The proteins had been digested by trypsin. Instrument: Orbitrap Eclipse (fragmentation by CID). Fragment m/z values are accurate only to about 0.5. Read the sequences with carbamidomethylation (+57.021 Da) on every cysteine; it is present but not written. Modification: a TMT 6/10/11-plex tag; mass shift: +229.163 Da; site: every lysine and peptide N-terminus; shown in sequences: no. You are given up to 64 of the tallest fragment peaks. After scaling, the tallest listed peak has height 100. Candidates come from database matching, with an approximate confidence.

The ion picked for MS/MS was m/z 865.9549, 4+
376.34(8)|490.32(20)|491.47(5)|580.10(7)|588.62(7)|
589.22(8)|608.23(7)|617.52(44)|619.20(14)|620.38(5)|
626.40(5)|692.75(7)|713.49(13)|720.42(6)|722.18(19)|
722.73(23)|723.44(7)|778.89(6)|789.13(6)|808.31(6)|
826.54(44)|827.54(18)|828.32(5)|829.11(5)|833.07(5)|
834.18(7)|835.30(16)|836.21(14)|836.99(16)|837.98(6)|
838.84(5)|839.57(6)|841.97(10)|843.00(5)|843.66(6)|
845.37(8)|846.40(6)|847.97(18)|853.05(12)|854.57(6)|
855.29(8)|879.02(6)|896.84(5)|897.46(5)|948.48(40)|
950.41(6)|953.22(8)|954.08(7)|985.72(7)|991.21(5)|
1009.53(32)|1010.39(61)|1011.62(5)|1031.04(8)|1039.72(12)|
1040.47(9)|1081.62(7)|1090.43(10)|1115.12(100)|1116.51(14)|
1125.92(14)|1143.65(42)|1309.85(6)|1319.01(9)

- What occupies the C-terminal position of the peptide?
  The residue is lysine (K).

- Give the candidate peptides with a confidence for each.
  ISPVSLPQCATGEVVHIPIGPEDDTENK
Chance of being right: 0.99
Could also be: none

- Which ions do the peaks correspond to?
  376.34 is y1 | 490.32 is y2 | 720.42 is y4 | 950.41 is y6 | 617.52 is y9++ | 778.89 is y12++ | 1039.72 is y17++ | 1090.43 is y18++ | 1125.92 is y19++ | 1040.47 is y27+++ | 626.40 is b4 | 713.49 is b5 | 826.54 is b6 | 953.22 is b16++ | 1009.53 is b17++ | 1115.12 is b19++ | 1116.51 is y19-H2O++ | 835.30 is y5 or b14++ | 491.47 is y2 13C | 827.54 is b6 13C

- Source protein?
  Proliferation marker protein Ki-67 (Mki67, E9PVX6), residues 1733 to 1760.

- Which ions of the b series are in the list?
  b4, b5, b6, b16, b17 and b19.

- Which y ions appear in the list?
  y1, y2, y4, y6, y9, y12, y17, y18, y19 and y27.

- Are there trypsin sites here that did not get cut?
  The peptide contains none.